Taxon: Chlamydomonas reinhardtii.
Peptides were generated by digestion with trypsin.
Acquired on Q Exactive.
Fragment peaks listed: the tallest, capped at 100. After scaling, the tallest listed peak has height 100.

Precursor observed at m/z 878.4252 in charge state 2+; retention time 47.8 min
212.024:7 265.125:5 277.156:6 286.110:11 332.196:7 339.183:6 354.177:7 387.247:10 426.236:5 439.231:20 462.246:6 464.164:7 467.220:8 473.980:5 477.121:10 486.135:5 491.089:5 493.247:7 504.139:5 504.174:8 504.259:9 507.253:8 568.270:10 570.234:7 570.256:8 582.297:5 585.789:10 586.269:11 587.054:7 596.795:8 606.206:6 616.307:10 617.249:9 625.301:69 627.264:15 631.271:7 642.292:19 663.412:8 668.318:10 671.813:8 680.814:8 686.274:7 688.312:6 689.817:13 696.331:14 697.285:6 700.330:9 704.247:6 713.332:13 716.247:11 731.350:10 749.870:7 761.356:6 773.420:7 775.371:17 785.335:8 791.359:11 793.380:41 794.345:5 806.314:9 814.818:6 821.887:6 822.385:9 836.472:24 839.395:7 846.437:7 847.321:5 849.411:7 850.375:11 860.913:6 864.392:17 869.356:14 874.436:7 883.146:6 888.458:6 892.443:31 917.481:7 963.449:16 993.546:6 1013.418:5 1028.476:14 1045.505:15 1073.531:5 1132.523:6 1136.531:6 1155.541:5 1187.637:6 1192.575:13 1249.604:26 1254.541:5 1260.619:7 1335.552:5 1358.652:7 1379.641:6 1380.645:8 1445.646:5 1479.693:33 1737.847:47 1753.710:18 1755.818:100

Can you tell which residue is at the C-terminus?
Residue: arginine (R).

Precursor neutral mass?
It comes to 1754.836 Da, via (m/z − 1.00728) × 2.

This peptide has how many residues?
15 residues in total.

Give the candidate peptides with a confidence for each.
LYTEGFH[+15.9949]VPAGETYR
Match probability: 90%

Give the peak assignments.
277.156 [b2], 439.231 [y3], 507.253 [b4], 568.270 [y4], 585.789 [b11-H2O^2+], 596.795 [y10^2+], 616.307 [y11-H2O^2+], 625.301 [y5], 680.814 [y12-H2O^2+], 689.817 [y12^2+], 696.331 [y6], 731.350 [y13-H2O^2+], 775.371 [y7-H2O], 791.359 [b14^2+], 793.380 [y7], 821.887 [y14^2+], 822.385 [y14^2+ M+1], 864.392 [b7], 874.436 [y8-H2O], 892.443 [y8], 963.449 [b8], 1028.476 [y9-NH3], 1045.505 [y9], 1192.575 [y10], 1249.604 [y11], 1479.693 [y13]

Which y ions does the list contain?
y3, y4, y5, y6, y7, y8, y9, y10, y11, y12, y13 and y14.